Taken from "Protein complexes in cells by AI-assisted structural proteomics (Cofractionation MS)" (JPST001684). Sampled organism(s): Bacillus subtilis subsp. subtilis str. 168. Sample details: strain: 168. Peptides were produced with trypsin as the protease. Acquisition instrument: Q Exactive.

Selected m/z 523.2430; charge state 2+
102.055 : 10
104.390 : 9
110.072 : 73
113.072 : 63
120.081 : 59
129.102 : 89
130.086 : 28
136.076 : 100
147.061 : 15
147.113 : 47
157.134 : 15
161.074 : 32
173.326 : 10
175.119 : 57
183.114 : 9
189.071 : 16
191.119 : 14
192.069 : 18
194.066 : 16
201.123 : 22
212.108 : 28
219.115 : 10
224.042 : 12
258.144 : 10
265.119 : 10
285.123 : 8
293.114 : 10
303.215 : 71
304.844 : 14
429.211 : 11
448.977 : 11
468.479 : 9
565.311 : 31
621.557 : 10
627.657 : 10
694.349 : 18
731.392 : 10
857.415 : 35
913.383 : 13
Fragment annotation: 102.055 is imm E | 120.081 is imm F | 136.076 is imm Y | 161.074 is a2 | 175.119 is y1 | 189.071 is b2 | 265.119 is internal YE-CO | 293.114 is internal YE | 303.215 is y2 | 429.211 is y6^2 | 565.311 is y4 | 694.349 is y5 | 857.415 is y6
Likeliest peptide: GMYEFDKR 0.99
Mods: none; Elemental formula: C46H68N12O14S; Monoisotopic mass: 1044.4699 Da; Share of listed intensity explained: 45%; Cleavages seen: 5 of 7; Source protein: Regulatory protein RapC (rapC, P94415); Residues: 109-116; Organism: Bacillus subtilis